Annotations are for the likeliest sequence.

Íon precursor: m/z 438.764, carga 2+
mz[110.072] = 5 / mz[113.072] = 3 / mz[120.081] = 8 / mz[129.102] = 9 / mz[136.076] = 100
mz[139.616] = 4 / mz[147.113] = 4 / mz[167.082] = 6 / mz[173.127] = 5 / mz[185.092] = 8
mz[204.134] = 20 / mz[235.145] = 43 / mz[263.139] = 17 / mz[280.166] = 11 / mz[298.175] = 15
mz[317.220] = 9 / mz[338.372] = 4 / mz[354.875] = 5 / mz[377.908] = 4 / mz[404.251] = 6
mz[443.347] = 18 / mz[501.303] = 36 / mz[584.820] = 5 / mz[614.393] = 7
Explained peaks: 147.113: y1 | 204.134: y2 | 317.220: y3 | 404.251: y4 | 501.303: y5 | 614.393: y6 | 263.139: b2 | 129.102: y1-H2O | 235.145: a2 | 167.082: int. PS-H2O | 185.092: int. PS | 280.166: int. LPS-H2O | 298.175: int. LPS | 136.076: imm(Y)
Suggested sequence: VYLPSLGK
Match confidence: 99%
Calculated mass: 875.5117 Da | Matched intensity: 83% | Backbone bonds with an ion: 6 of 7 | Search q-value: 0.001

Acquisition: Proteins were cut into peptides with trypsin. The data come from Q Exactive.